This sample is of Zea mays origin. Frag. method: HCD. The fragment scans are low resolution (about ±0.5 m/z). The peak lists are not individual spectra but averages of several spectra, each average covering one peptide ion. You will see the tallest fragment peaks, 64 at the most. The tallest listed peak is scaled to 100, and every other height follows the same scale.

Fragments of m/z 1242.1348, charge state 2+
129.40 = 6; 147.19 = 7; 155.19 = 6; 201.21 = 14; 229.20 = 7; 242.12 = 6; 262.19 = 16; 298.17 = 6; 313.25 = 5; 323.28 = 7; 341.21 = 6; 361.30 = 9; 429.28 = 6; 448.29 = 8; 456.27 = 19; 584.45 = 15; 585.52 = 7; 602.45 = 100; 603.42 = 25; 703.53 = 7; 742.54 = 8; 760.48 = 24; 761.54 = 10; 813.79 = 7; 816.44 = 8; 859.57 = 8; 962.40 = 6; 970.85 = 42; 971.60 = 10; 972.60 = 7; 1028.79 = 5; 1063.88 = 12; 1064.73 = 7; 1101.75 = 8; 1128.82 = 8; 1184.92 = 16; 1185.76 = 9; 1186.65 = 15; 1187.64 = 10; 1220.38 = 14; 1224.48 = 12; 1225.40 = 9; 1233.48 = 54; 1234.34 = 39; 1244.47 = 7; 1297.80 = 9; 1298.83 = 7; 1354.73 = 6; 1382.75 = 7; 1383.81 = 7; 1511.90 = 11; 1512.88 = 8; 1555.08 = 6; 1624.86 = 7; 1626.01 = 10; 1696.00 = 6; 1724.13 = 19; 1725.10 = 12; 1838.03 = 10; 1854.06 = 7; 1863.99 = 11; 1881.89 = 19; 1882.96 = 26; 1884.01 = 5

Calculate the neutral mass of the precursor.
In daltons, 2482.255, from (m/z − 1.00728) × 2.

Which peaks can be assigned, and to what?
147.19: y1 +K
262.19: y2 +D
361.30: y3 +V
448.29: y4 +S
602.45: y6 +PG
703.53: y7 +T
760.48: y8 +G
859.57: y9 +V
972.60: y10 +L
1101.75: y11 +E
1297.80: y13 +PV
1555.08: y15 +TR
970.85: y19++
1063.88: y21++ +AD
1184.92: y23++ +IE
229.20: b2 +DI
429.28: b4 +EA
816.44: b8
1186.65: b11 +LTR
1382.75: b13 +PV
1511.90: b14 +E
1624.86: b15 +L
1724.13: b16 +V
584.45: y6-H2O
742.54: y8-H2O
341.21: b3-NH3
1863.99: b18-H2O
201.21: a2
1354.73: a13
1696.00: a16
1854.06: a18
1233.48: precursor-H2O++
585.52: y6-H2O iso1
603.42: y6 iso1
761.54: y8 iso1
1187.64: b11 iso1
1298.83: y13 iso1
1383.81: b13 iso1
1512.88: b14 iso1
1725.10: b16 iso1

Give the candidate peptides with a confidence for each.
  DIEADSNALTRPVELVGTPGSVDK | 99%

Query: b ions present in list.
b2, b4, b8, b11, b13, b14, b15 and b16.

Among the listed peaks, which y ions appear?
y1, y2, y3, y4, y6, y7, y8, y9, y10, y11, y13, y15, y19, y21 and y23.

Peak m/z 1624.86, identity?
That's b15 at m/z 1624.86, in other words the first 15 residues (DIEADSNALTRPVEL), charge 1+.